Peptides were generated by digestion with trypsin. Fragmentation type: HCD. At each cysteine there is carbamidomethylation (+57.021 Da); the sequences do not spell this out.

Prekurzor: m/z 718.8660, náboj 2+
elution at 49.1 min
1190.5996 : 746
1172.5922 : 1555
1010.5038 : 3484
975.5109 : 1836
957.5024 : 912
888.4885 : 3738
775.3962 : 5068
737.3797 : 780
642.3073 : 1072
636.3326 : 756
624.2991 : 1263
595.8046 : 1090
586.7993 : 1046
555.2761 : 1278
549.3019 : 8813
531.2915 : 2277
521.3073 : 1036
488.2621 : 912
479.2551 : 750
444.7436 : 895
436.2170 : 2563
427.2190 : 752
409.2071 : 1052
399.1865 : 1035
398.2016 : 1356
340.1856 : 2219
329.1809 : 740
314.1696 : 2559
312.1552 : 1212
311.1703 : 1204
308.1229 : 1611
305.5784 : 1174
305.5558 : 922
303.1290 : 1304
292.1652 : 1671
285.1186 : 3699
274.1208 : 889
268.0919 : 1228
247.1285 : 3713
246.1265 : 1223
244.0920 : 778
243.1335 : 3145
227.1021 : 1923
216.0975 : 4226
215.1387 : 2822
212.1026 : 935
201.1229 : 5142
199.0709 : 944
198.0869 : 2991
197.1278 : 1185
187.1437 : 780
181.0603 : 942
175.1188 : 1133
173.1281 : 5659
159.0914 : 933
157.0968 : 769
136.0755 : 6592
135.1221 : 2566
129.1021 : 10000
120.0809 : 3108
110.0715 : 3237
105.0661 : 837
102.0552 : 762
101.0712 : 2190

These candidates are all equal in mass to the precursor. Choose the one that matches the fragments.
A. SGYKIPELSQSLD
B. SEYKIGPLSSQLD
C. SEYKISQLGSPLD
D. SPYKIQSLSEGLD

A. A count of matched b and y ions gives 11 for A, 8 for B, 3 for C and 3 for D.

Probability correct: 99%
Peak assignments:
y2	247.13
b3	308.12
b4	436.22
b5	549.30
b7	775.40
b8	888.49
b8 2+	444.74
b9	975.51
b9 2+	488.26
b11	1190.60
b11 2+	595.80
b5-H2O	531.29
b9-H2O	957.50
b9-H2O 2+	479.26
b11-H2O	1172.59
b11-H2O 2+	586.80
a5	521.31
internal-SQS-H2O	285.12
internal-SQS	303.13
internal-LSQ-H2O	311.17
internal-LSQ	329.18
internal-IPE	340.19
internal-PELS	427.22
internal-PELSQ	555.28
internal-PELSQS	642.31
immonium Q	101.07
immonium E	102.06
immonium Y	136.08